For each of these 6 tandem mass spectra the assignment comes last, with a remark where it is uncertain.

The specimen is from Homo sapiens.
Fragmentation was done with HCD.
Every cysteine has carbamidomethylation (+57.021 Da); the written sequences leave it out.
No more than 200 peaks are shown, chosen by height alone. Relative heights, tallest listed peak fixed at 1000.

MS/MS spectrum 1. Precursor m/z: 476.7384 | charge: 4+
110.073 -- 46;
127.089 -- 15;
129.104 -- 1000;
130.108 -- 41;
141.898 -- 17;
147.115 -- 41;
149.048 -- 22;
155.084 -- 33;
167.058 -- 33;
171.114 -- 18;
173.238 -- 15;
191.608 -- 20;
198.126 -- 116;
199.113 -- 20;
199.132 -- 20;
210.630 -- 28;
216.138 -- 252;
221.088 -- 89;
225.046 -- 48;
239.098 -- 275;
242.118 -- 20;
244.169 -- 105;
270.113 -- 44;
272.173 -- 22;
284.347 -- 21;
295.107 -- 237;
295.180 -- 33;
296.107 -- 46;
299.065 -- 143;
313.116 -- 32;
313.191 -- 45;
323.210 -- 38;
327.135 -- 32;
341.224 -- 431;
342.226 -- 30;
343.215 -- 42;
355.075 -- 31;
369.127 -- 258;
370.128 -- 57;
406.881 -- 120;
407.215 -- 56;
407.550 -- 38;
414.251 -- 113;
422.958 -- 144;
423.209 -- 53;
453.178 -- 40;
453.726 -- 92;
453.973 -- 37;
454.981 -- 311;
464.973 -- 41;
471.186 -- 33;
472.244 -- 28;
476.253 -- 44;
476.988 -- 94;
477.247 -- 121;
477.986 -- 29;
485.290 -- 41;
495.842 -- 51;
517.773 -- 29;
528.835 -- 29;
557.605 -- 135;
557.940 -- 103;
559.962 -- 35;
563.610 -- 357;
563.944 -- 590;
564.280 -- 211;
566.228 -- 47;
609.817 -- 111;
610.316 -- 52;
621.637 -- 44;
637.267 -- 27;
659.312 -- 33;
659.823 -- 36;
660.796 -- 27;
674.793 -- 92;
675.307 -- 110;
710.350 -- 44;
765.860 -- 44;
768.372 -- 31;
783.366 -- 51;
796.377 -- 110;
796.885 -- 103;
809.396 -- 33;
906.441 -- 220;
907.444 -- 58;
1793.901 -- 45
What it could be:
1. SKPGDGGSPSKPSDHEPPK | 0.99
From protein: Insulin receptor substrate 4 (IRS4, O14654)
Organism: Homo sapiens
Ion assignments: 110.07 H immonium, 129.10 y1-H2O+, 130.11 y1-H2O+ M+1, 147.12 y1+, 171.11 y3++, 198.13 b2-H2O+, 199.11 b2-NH3+, 199.13 b2-H2O+ M+1, 216.14 b2+, 242.12 int GSP, 244.17 y2+, 270.11 int PGD, 295.18 b3-H2O+, 313.19 b3+, 323.21 y3-H2O+, 327.14 int PGDG, 341.22 y3+, 342.23 y3+ M+1, 406.88 y11+++, 407.22 y11+++ M+1, 407.55 y11+++ M+2, 422.96 y17++++, 423.21 y17++++ M+1, 453.73 y8++, 454.98 y18++++, 471.19 int PGDGGS, 472.24 p-H2O++++, 517.77 y9++, 563.61 y17+++, 563.94 y17+++ M+1, 564.28 y17+++ M+2, 566.23 int PSDHE, 609.82 y11++, 610.32 y11++ M+1, 710.35 y14++, 783.37 b9+, 796.38 y16++, 796.89 y16++ M+1, 809.40 y7+, 906.44 y8+, 907.44 y8+ M+1

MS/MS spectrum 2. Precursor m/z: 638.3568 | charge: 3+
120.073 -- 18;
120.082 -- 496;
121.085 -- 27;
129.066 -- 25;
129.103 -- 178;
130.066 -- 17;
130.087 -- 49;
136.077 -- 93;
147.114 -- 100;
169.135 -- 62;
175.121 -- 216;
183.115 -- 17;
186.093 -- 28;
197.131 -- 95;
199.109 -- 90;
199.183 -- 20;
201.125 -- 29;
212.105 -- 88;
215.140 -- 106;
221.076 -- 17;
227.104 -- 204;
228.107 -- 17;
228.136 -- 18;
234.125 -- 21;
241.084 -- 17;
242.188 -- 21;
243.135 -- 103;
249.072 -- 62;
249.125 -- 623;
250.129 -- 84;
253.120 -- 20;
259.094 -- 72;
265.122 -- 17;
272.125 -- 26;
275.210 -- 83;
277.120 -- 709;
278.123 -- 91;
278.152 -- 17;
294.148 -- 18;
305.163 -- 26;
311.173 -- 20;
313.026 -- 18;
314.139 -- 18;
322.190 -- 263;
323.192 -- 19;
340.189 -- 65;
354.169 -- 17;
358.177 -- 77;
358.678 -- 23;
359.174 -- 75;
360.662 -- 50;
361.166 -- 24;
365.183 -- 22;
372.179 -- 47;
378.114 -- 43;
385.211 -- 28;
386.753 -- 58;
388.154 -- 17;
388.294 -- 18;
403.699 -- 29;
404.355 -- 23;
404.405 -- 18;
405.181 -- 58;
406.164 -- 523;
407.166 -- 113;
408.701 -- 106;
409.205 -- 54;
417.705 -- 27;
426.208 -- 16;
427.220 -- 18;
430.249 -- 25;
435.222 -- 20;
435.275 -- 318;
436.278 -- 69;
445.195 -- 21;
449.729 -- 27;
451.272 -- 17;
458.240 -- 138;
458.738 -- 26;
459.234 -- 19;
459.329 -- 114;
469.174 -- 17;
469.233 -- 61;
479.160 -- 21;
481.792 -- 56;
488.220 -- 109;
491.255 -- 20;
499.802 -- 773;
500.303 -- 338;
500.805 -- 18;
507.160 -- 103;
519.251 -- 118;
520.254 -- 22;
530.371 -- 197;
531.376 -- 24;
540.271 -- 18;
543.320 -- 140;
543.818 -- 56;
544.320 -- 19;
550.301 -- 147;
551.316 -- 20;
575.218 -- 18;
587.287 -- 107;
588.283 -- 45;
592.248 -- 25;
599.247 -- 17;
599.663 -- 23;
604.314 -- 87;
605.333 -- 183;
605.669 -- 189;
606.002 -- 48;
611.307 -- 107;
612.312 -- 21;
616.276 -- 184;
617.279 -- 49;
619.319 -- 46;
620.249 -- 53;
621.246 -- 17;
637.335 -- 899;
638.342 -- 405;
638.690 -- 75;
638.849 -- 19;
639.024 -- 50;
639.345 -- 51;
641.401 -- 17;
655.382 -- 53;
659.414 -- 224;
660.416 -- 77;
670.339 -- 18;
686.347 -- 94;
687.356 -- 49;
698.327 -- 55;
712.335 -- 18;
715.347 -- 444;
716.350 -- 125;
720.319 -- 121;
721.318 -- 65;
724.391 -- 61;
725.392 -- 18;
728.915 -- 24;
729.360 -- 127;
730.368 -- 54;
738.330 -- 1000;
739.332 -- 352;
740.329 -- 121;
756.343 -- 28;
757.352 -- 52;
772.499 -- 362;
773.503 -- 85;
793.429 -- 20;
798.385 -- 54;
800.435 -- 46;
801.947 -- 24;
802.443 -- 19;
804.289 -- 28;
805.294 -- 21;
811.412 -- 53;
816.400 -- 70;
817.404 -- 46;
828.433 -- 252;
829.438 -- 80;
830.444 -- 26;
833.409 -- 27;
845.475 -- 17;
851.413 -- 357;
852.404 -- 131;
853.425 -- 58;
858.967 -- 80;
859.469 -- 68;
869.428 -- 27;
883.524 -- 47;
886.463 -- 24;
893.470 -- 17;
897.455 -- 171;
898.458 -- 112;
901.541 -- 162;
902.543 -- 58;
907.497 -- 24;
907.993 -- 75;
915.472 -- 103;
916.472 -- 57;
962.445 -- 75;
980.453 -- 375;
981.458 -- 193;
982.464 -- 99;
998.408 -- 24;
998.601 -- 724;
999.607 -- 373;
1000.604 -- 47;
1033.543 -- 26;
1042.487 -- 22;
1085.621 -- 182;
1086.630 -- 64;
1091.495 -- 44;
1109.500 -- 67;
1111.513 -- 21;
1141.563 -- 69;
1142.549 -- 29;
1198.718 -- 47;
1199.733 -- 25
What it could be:
1. VPNFEQLSPELEAALKK | 0.98
From protein: Patatin-like phospholipase domain-containing protein 5 (PNPLA5, Q7Z6Z6)
Organism: Homo sapiens
Ion assignments: 120.08 F immonium, 121.09 F immonium M+1, 129.10 y1-H2O+, 130.09 y1-NH3+, 147.11 y1+, 169.14 a2+, 197.13 b2+, 272.13 int EAA, 275.21 y2+, 294.15 b3-NH3+, 311.17 b3+, 314.14 int SPE, 340.19 int PEL, 354.17 int ELE-H2O, 359.17 int PNF, 372.18 int ELE, 385.21 int LEAA, 386.75 y7++, 388.29 y3+, 405.18 int FEQ, 427.22 int LSPE, 430.25 a4+, 451.27 y8++, 458.24 b4+, 459.33 y4+, 469.23 int PELE, 488.22 int PNFE, 499.80 y9++, 500.30 y9++ M+1, 500.81 y9++ M+2, 530.37 y5+, 531.38 y5+ M+1, 540.27 int PELEA, 543.32 y10++, 543.82 y10++ M+1, 544.32 y10++ M+2, 587.29 b5+, 605.33 y16+++, 605.67 y16+++ M+1, 606.00 y16+++ M+2, 611.31 int PELEAA, 612.31 int PELEAA M+1, 616.28 int PNFEQ, 617.28 int PNFEQ M+1, 641.40 y6-H2O+, 655.38 y12-NH3++, 659.41 y6+, 660.42 y6+ M+1, 687.36 a6+, 698.33 b6-NH3+, 715.35 b6+, 716.35 b6+ M+1, 729.36 int PNFEQL, 730.37 int PNFEQL M+1, 772.50 y7+, 773.50 y7+ M+1, 793.43 y14-NH3++, 800.44 a7+, 801.95 y14++, 802.44 y14++ M+1, 811.41 b7-NH3+, 828.43 b7+, 829.44 b7+ M+1, 830.44 b7+ M+2, 858.97 y15++, 859.47 y15++ M+1, 883.52 y8-H2O+, 897.46 b8-H2O+, 898.46 b8-H2O+ M+1, 901.54 y8+, 902.54 y8+ M+1, 907.50 y16++, 915.47 b8+, 916.47 b8+ M+1, 998.60 y9+, 999.61 y9+ M+1, 1000.60 y9+ M+2, 1085.62 y10+, 1086.63 y10+ M+1, 1141.56 b10+, 1198.72 y11+

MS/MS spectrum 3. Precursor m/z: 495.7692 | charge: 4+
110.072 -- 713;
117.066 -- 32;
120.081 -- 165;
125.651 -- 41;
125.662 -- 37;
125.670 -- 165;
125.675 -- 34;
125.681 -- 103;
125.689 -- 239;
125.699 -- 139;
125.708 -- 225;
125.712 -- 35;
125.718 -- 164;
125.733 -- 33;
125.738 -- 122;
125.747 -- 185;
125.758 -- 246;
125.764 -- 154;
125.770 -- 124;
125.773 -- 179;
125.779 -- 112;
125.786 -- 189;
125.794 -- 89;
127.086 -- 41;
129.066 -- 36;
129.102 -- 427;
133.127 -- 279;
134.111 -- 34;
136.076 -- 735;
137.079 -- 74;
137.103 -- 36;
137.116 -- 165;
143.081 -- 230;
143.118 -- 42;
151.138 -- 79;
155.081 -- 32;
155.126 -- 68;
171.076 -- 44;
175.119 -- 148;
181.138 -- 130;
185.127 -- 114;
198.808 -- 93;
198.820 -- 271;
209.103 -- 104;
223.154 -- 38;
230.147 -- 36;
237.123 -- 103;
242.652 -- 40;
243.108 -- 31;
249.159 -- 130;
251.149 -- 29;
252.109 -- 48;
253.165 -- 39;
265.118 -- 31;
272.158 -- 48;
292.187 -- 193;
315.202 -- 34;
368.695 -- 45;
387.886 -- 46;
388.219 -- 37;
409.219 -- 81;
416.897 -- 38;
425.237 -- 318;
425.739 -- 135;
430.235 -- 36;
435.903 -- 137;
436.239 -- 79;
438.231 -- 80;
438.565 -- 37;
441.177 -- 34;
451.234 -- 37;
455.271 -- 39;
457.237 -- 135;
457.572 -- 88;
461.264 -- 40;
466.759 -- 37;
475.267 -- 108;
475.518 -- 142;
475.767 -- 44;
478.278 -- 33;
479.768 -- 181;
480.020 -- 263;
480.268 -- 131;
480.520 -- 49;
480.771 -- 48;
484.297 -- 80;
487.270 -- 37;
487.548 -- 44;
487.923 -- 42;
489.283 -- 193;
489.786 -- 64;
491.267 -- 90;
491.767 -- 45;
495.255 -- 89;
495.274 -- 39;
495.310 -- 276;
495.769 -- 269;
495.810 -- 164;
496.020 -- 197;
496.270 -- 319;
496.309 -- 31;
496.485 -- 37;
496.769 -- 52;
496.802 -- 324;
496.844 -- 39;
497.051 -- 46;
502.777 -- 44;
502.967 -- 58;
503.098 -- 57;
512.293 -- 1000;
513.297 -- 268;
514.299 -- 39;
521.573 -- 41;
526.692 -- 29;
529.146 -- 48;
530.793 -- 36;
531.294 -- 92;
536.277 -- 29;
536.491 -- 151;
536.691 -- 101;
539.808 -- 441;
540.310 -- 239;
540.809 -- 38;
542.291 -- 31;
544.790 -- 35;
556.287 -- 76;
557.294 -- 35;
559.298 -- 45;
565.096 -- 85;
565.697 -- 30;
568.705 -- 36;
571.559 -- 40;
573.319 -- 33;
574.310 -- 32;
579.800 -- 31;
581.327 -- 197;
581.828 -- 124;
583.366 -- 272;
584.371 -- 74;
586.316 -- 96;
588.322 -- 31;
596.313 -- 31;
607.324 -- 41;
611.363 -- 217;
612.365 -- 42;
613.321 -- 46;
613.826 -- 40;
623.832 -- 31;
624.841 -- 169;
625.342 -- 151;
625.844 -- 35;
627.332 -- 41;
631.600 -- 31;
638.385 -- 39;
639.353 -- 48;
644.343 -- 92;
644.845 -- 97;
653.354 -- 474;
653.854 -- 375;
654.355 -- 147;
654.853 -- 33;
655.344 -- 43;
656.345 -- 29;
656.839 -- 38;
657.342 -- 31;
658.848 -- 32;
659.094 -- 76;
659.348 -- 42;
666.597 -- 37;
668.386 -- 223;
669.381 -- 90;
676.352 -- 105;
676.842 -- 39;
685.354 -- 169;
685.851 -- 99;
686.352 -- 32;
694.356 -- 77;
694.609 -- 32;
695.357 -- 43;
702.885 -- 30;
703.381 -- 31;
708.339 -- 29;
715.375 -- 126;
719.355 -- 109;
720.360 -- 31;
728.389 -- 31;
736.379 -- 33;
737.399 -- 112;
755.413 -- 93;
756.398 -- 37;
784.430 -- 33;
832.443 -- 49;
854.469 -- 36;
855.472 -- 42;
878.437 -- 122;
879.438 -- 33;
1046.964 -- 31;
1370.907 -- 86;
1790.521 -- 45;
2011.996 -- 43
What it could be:
1. LRGGAGVGSM[Oxidation]TKIYGGRQR | 0.99
From protein: Small ribosomal subunit protein eS19 (RPS19, P39019)
Organism: Homo sapiens
Ion assignments: 127.09 b2-NH3++, 136.08 Y immonium, 137.08 Y immonium M+1, 175.12 y1+, 243.11 int GGAG, 253.17 b2-NH3+, 368.70 y6++, 409.22 y10+++, 425.24 y7++, 425.74 y7++ M+1, 438.23 y11+++, 438.57 y11+++ M+1, 455.27 b5+, 457.24 y12+++, 457.57 y12+++ M+1, 479.77 p-CH4SO++++, 480.02 p-CH4SO++++ M+1, 480.27 p-CH4SO++++ M+2, 480.52 p-CH4SO++++ M+3, 484.30 a6+, 489.28 y8++, 489.79 y8++ M+1, 491.27 p-H2O++++, 495.77 p++++, 496.02 p++++ M+1, 496.27 p++++ M+2, 512.29 b6+, 513.30 b6+ M+1, 514.30 b6+ M+2, 531.29 y9-NH3++, 539.81 y9++, 540.31 y9++ M+1, 540.81 y9++ M+2, 556.29 y5-NH3+, 557.29 y5-NH3+ M+1, 573.32 y5+, 581.33 y10-CH4SO++, 581.83 y10-CH4SO++ M+1, 583.37 a7+, 584.37 a7+ M+1, 611.36 b7+, 612.37 b7+ M+1, 613.32 y10++, 613.83 y10++ M+1, 624.84 y11-CH4SO++, 625.34 y11-CH4SO++ M+1, 625.84 y11-CH4SO++ M+2, 653.35 y12-CH4SO++, 653.85 y12-CH4SO++ M+1, 654.36 y12-CH4SO++ M+2, 654.85 y12-CH4SO++ M+3, 656.84 y11++, 657.34 y11++ M+1, 668.39 b8+, 676.35 y12-H2O++, 676.84 y12-NH3++, 685.35 y12++, 685.85 y12++ M+1, 686.35 y12++ M+2, 719.36 y6-NH3+, 720.36 y6-NH3+ M+1, 736.38 y6+, 737.40 b9-H2O+, 755.41 b9+, 832.44 y7-NH3+

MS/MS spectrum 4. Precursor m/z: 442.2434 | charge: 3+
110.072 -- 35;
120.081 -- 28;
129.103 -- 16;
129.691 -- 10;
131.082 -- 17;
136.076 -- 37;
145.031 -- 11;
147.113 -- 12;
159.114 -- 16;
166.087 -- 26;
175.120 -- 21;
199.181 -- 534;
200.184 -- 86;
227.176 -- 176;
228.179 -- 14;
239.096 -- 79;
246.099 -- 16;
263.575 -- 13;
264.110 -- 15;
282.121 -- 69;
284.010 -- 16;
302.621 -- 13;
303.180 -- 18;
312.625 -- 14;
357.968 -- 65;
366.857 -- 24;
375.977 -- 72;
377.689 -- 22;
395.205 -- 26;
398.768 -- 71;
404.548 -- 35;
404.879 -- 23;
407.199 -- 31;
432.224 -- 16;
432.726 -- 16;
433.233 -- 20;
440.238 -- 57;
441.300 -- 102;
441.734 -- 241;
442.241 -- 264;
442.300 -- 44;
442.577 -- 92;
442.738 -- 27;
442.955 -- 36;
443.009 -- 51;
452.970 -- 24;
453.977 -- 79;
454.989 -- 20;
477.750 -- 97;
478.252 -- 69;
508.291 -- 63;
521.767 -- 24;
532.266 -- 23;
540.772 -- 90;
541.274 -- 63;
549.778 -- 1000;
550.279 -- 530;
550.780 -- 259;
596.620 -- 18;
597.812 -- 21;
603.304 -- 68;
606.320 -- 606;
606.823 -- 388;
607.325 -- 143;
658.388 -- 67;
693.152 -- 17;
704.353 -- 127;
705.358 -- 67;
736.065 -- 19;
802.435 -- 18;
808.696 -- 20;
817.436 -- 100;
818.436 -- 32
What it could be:
1. ILGSHLTYHQR | 0.99
From protein: Zinc finger protein 571 (ZNF571, Q7Z3V5)
Organism: Homo sapiens
Ion assignments: 110.07 H immonium, 136.08 Y immonium, 175.12 y1+, 199.18 a2+, 200.18 a2+ M+1, 227.18 b2+, 228.18 b2+ M+1, 264.11 int GSH-H2O, 282.12 int GSH, 303.18 y2+, 366.86 y9+++, 395.21 int LGSH, 404.55 y10+++, 404.88 y10+++ M+1, 440.24 y3+, 442.24 p+++, 442.58 p+++ M+1, 477.75 y7++, 478.25 y7++ M+1, 508.29 b5+, 540.77 y9-H2O++, 541.27 y9-H2O++ M+1, 549.78 y9++, 550.28 y9++ M+1, 550.78 y9++ M+2, 597.81 y10-NH3++, 603.30 y4+, 606.32 y10++, 606.82 y10++ M+1, 607.33 y10++ M+2, 704.35 y5+, 705.36 y5+ M+1, 817.44 y6+, 818.44 y6+ M+1

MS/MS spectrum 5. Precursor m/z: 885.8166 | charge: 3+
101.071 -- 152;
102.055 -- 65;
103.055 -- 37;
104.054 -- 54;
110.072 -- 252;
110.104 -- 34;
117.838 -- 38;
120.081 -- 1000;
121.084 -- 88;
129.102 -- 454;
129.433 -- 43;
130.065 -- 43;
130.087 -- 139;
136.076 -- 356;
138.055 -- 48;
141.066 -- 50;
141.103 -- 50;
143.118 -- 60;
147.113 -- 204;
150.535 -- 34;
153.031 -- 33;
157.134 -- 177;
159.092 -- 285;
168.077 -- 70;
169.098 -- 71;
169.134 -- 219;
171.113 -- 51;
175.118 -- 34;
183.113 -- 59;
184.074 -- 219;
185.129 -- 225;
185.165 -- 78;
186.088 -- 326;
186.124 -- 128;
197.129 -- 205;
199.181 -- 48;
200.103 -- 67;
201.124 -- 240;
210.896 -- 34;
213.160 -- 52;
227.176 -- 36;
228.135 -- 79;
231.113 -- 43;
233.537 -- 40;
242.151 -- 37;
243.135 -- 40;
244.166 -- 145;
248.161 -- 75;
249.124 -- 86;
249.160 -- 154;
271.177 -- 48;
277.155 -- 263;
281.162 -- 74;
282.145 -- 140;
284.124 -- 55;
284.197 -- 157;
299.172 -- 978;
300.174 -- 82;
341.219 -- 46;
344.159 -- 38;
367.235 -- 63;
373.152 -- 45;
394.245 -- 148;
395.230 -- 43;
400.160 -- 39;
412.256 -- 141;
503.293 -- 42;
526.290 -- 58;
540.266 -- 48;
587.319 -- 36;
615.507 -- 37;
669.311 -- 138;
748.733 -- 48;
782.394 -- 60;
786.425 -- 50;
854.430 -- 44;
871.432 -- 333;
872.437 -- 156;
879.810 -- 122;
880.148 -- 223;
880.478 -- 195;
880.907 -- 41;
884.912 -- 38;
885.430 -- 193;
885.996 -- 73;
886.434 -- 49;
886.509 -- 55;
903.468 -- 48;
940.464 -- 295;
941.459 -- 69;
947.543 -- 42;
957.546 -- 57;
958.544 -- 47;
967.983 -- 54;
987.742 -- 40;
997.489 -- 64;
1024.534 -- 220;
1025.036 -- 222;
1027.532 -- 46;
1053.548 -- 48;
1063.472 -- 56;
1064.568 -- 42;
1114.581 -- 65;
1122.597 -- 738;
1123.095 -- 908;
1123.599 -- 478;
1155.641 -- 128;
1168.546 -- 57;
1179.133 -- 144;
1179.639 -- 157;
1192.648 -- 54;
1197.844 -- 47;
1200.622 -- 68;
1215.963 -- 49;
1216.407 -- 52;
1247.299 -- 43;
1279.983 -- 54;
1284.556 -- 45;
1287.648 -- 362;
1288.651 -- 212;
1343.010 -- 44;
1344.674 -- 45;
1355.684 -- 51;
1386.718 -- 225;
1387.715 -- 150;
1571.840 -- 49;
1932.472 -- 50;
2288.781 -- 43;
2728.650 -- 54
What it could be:
1. [Carbamyl]-VRLLAKYAWNSENERLEQKHK | 0.55
Ion assignments: 101.07 Q immonium, 102.06 E immonium, 110.07 H immonium, 129.10 y1-H2O+, 130.09 y1-NH3+, 136.08 Y immonium, 147.11 y1+, 159.09 W immonium, 879.81 p-H2O+++, 880.15 p-NH3+++, 880.48 p-NH3+++ M+1, 1122.60 b18++, 1123.10 b18++ M+1, 1123.60 b18++ M+2, 1179.13 y19++, 1179.64 y19++ M+1

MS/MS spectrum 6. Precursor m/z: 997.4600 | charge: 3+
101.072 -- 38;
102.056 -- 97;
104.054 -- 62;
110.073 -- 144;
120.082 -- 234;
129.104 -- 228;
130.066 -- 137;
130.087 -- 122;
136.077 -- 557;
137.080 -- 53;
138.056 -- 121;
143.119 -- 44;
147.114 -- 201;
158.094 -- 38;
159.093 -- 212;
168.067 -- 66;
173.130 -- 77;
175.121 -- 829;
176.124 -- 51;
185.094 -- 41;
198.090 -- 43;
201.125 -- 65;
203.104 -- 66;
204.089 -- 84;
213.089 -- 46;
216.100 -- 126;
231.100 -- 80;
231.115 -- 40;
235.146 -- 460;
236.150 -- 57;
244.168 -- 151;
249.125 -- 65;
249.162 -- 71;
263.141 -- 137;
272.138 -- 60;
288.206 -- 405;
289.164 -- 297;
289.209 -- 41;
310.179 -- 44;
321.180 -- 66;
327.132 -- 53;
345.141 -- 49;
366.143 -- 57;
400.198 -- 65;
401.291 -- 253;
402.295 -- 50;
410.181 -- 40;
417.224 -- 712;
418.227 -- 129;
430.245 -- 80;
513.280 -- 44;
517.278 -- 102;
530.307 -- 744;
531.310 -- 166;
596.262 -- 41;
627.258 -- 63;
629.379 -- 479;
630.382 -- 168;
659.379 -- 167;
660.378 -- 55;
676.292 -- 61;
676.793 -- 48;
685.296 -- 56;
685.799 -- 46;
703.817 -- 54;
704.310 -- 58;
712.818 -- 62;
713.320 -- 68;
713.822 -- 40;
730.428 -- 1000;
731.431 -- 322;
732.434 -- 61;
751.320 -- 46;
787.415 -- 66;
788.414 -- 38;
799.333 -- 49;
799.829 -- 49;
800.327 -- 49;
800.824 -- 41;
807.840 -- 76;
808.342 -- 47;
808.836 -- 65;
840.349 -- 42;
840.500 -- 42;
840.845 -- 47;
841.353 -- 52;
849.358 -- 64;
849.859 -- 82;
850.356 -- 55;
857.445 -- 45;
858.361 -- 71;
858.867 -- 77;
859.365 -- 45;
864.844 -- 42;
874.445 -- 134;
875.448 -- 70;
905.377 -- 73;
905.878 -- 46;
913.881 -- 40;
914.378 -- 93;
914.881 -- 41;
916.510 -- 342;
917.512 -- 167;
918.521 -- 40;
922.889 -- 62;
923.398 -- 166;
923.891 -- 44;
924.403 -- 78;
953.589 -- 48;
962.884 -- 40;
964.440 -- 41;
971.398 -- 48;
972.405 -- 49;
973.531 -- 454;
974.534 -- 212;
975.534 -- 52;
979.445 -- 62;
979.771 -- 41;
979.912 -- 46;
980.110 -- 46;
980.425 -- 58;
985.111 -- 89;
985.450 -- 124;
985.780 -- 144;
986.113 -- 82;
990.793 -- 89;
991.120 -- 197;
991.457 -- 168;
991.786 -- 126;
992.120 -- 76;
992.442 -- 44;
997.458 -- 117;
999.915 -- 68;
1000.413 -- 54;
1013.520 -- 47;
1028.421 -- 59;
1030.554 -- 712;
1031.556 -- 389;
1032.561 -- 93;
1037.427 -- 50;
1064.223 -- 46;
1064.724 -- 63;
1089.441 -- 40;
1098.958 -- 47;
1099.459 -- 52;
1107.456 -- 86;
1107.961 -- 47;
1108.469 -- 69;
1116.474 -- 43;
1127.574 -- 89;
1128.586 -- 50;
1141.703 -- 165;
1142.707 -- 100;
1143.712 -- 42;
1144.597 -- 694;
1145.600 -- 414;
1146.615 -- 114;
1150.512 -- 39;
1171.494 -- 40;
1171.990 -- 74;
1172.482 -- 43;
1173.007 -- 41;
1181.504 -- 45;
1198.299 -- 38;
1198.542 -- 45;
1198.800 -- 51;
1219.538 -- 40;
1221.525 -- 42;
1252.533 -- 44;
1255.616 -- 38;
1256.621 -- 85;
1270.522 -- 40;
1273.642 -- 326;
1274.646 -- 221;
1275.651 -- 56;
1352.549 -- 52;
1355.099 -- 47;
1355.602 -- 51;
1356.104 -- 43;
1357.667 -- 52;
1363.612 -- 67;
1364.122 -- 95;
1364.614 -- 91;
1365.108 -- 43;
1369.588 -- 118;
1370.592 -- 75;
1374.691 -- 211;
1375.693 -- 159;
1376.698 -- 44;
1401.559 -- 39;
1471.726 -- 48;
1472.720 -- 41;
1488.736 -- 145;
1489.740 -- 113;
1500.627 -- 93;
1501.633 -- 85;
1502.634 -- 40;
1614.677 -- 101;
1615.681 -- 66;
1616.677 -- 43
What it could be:
1. SSVKPYRVYCDM[Oxidation]NTENGGWTVIQNR | 0.90
From protein: Fibrinogen beta chain (FGB, P02675)
Organism: Homo sapiens
Ion assignments: 101.07 Q immonium, 102.06 E immonium, 104.05 M immonium, 136.08 Y immonium, 137.08 Y immonium M+1, 158.09 y1-NH3+, 159.09 W immonium, 173.13 int TV-CO, 175.12 y1+, 176.12 y1+ M+1, 198.09 int NT-H2O, 201.13 int TV, 203.10 int TE-CO, 213.09 int TE-H2O, 216.10 int NT, 231.10 int TE, 235.15 int VY-CO, 236.15 int VY-CO M+1, 263.14 int VY, 272.14 y2-NH3+, 289.16 y2+, 327.13 int NTE-H2O, 345.14 int NTE, 400.20 y3-NH3+, 417.22 y3+, 418.23 y3+ M+1, 513.28 y4-NH3+, 530.31 y4+, 531.31 y4+ M+1, 629.38 y5+, 630.38 y5+ M+1, 730.43 y6+, 731.43 y6+ M+1, 732.43 y6+ M+2, 916.51 y7+, 917.51 y7+ M+1, 918.52 y7+ M+2, 973.53 y8+, 974.53 y8+ M+1, 975.53 y8+ M+2, 1013.52 y9-NH3+, 1030.55 y9+, 1031.56 y9+ M+1, 1032.56 y9+ M+2, 1127.57 y10-NH3+, 1128.59 y10-NH3+ M+1, 1144.60 y10+, 1145.60 y10+ M+1, 1256.62 y11-NH3+, 1273.64 y11+, 1274.65 y11+ M+1, 1275.65 y11+ M+2, 1357.67 y12-NH3+, 1374.69 y12+, 1375.69 y12+ M+1, 1376.70 y12+ M+2, 1488.74 y13+, 1489.74 y13+ M+1